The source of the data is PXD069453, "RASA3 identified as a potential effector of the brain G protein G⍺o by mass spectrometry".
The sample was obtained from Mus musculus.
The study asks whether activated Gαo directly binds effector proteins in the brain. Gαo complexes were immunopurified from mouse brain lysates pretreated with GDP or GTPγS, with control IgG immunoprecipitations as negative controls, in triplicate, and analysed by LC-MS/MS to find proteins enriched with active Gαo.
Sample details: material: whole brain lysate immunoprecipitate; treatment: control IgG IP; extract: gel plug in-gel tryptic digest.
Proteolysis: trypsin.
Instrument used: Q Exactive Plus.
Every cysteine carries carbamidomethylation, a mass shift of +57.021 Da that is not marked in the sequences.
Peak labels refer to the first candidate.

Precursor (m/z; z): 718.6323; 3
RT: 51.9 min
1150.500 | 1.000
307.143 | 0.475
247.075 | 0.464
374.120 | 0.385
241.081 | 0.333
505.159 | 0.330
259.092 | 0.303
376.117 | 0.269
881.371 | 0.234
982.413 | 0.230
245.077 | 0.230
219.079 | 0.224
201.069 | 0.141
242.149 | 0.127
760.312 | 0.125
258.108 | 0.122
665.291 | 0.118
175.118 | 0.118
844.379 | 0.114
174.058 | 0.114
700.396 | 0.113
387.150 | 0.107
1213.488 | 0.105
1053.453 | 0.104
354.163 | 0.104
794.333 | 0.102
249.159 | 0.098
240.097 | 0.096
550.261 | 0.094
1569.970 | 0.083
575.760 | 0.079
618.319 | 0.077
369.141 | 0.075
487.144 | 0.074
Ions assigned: 219.079 -> a2; 240.097 -> internal QE-18; 241.081 -> internal EE-18; 242.149 -> internal IQ; 245.077 -> internal N(+0.98)E; 247.075 -> b2; 258.108 -> internal QE; 259.092 -> internal EE; 307.143 -> y2; 369.141 -> internal QEE-18; 374.120 -> internal N(+0.98)EE; 376.117 -> b3; 387.150 -> internal QEE; 487.144 -> b4-18; 505.159 -> b4; 550.261 -> y4; 575.760 -> y10(2+); 665.291 -> y5; 760.312 -> y13-17(2+); 794.333 -> y6; 881.371 -> y7; 982.413 -> y8; 1053.453 -> y9; 1150.500 -> y10
Match: MN(+0.98)EEIQEEPATSEDKDCK
Confidence: strong
Molecular formula: C85H136N22O39S2
Calculated monoisotopic mass: 2152.8776 Da
Mass error: -1.2 ppm
Intensity explained: 84%
Bonds covered: 11 of 17
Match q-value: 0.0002
Source protein: Ankyrin-2 (Ank2, Q8C8R3)